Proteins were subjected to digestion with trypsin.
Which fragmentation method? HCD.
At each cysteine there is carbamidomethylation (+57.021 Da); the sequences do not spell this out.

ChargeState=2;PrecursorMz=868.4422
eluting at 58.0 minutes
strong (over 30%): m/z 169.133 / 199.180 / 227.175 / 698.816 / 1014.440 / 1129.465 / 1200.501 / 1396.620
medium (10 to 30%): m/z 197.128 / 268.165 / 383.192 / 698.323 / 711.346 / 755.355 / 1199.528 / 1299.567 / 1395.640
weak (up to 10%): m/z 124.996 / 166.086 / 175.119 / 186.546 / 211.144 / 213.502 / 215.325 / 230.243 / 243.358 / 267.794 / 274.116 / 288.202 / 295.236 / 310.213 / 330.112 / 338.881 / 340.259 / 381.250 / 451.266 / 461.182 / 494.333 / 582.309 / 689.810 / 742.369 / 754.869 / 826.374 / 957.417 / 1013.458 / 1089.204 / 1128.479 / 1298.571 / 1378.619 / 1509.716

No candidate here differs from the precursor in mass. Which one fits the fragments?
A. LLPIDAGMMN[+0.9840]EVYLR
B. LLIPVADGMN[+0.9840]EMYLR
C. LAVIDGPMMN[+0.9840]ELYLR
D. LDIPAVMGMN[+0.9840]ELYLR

The answer is B. In terms of matched b and y ions, the counts are 7 for A, 17 for B, 3 for C and 3 for D.

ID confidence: 99%
Peaks accounted for: internal PV-CO at 169.133, y1 at 175.119, internal PV at 197.128, a2 at 199.180, internal IP at 211.144, b2 at 227.175, internal PVA at 268.165, y2 at 288.202, internal IPV at 310.213, b3 at 340.259, internal IPVA at 381.250, internal PVAD at 383.192, y3 at 451.266, y4 at 582.309, y12-H2O++ at 689.810, y12++ at 698.816, y5 at 711.346, y13++ at 755.355, y6 at 826.374, y7 at 957.417, y8 at 1014.440, y9 at 1129.465, y10 at 1200.501, y11 at 1299.567, y12-H2O at 1378.619, y12 at 1396.620, y13 at 1509.716